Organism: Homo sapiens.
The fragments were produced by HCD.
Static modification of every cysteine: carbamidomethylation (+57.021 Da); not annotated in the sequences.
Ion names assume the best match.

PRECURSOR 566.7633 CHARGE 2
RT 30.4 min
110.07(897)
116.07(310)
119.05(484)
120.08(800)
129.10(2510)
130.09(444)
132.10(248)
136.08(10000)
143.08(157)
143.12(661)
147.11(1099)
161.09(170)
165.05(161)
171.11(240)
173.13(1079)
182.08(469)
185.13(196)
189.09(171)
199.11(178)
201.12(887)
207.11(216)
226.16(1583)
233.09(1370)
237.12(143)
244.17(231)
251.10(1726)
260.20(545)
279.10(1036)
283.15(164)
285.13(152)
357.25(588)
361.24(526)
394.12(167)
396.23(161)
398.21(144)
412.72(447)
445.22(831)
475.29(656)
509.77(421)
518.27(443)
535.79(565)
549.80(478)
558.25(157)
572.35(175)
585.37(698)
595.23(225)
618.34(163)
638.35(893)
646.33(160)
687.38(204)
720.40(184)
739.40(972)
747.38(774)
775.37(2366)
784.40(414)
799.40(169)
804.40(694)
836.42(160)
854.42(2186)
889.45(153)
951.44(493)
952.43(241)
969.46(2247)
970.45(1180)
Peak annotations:
- 147.11: y1+ +K
- 260.20: y2+ +L
- 361.24: y3+ +T
- 475.29: y4+ +N
- 638.35: y5+ +Y
- 739.40: y6+ +T
- 854.42: y7+ +D
- 969.46: y8+ +D
- 279.10: b2+ +YD
- 394.12: b3+ +D
- 129.10: y1-H2O+
- 130.09: y1-NH3+
- 951.44: y8-H2O+
- 952.43: y8-NH3+
- 251.10: a2+
- 558.25: parent-NH3++
- 136.08: immonium Y
Matches: {"YDDTYNTLK": 0.99}
Modified residues: none
Chemical formula: C50H73N11O19
Calculated mass: 1131.5084 Da
Explained intensity: 53%
Species: Homo sapiens
Stretches of unproven order: none